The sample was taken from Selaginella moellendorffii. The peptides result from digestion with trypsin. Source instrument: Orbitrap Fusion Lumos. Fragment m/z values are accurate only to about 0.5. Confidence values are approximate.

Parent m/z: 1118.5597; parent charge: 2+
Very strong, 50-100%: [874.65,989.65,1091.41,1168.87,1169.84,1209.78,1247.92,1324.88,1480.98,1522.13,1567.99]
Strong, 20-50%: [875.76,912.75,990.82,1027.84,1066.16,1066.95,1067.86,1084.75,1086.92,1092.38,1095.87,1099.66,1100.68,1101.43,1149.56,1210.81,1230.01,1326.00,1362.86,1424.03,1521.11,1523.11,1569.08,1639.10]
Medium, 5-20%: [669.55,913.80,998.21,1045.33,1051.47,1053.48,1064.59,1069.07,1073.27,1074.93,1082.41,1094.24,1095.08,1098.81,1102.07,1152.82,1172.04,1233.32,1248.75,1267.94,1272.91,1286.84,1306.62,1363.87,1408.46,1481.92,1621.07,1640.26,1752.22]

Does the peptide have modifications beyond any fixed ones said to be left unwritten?
No, there is none to report.

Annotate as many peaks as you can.
989.65: y9+, 874.65: y8+, 1324.88: y12+, 1247.92: b13+, 1480.98: y14+, 1567.99: y15+, 1209.78: y11+, 1639.10: y16+, 1084.75: b12+, 1362.86: b14+, 990.82: y9+ isotope, 912.75: b10+, 1027.84: b11+, 1326.00: y12+ isotope, 875.76: y8+ isotope, 1569.08: y15+ isotope, 1210.81: y11+ isotope, 1424.03: y13+, 1481.92: y14+ isotope, 669.55: b7+, 1640.26: y16+ isotope, 1752.22: y17+, 1363.87: b14+ isotope, 913.80: b10+ isotope, 1152.82: y10+, 1248.75: b13+ isotope

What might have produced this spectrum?
1) VVNTAIASGVDGYDPETTATVR (very high)

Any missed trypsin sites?
Count: 0.

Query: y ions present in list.
y8, y9, y10, y11, y12, y13, y14, y15, y16 and y17.

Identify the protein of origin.
snRNP core protein D2 (SELMODRAFT_439675, D8R4X9), residues 578 to 599.